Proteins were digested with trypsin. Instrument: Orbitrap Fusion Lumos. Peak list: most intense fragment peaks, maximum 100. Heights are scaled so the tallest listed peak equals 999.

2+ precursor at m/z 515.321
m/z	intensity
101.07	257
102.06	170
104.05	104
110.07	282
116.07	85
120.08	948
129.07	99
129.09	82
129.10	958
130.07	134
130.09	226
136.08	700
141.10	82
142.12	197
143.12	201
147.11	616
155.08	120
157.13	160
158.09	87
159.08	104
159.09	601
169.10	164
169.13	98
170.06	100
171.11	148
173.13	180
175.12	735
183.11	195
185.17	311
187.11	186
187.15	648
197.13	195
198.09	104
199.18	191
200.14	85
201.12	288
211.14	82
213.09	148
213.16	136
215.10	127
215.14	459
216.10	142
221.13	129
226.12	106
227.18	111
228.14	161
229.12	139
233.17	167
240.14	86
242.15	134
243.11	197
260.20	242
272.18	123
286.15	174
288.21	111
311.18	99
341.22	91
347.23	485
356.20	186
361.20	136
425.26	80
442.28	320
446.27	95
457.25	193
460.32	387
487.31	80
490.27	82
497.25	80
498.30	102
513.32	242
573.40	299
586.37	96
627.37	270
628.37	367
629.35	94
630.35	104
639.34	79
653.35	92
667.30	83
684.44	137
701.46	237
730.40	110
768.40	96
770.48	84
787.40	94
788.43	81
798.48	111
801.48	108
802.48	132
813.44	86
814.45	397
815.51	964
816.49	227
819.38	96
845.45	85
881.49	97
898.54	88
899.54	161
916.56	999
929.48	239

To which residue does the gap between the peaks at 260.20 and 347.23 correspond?
The gap amounts to 87.03; the matching residue is serine (S) at residue mass 87.03.

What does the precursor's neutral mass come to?
Neutral mass: 1028.627 Da; formula: (m/z − 1.00728) × 2.

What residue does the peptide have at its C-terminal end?
That is lysine (K).

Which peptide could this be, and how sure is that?
ITNQLLSLK
How sure: 0.99

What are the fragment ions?
- 101.07: imm(Q)
- 129.10: y1-H2O
- 130.09: y1-NH3
- 147.11: y1
- 187.15: a2
- 197.13: b2-H2O
- 215.14: b2
- 260.20: y2
- 311.18: b3-H2O
- 347.23: y3
- 356.20: NQL internal
- 457.25: b4
- 460.32: y4
- 573.40: y5
- 684.44: y6-NH3
- 701.46: y6
- 798.48: y7-NH3
- 815.51: y7
- 898.54: y8-H2O
- 899.54: y8-NH3
- 916.56: y8

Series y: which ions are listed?
y1, y2, y3, y4, y5, y6, y7 and y8.

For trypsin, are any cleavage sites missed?
No, none.